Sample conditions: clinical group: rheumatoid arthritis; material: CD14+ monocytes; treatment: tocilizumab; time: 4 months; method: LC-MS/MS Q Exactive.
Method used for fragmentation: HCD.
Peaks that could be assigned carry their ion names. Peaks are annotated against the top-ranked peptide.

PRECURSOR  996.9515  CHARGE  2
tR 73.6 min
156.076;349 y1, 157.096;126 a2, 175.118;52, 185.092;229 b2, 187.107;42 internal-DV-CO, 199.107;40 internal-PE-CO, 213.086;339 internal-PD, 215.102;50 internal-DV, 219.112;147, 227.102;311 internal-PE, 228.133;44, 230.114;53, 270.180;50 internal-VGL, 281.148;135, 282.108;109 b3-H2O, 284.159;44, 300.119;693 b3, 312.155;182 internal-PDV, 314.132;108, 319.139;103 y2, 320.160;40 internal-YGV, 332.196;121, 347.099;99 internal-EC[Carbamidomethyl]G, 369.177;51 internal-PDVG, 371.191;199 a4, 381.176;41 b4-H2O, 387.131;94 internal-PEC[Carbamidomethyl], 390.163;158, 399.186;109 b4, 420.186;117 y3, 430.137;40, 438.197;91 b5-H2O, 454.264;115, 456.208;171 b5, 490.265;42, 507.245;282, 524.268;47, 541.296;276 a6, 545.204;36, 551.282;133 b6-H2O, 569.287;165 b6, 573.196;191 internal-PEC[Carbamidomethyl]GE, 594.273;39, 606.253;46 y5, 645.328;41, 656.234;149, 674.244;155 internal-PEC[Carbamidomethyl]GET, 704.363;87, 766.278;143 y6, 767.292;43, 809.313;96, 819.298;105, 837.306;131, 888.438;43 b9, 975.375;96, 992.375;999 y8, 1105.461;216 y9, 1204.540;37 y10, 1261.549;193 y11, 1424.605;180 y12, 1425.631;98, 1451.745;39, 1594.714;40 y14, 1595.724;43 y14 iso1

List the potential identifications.
SPDVGLYGVIPEC[Carbamidomethyl]GETYH
Estimated confidence: confident, 99%

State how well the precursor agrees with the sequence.
Theoretical m/z = 996.9540, thus error = -2.5 ppm.

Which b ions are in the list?
b2, b3, b4, b5, b6 and b9.

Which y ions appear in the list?
y1, y2, y3, y5, y6, y8, y9, y10, y11, y12 and y14.

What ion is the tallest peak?
m/z 992.375: y8, the last 8 residues (PECGETYH), charge 1+.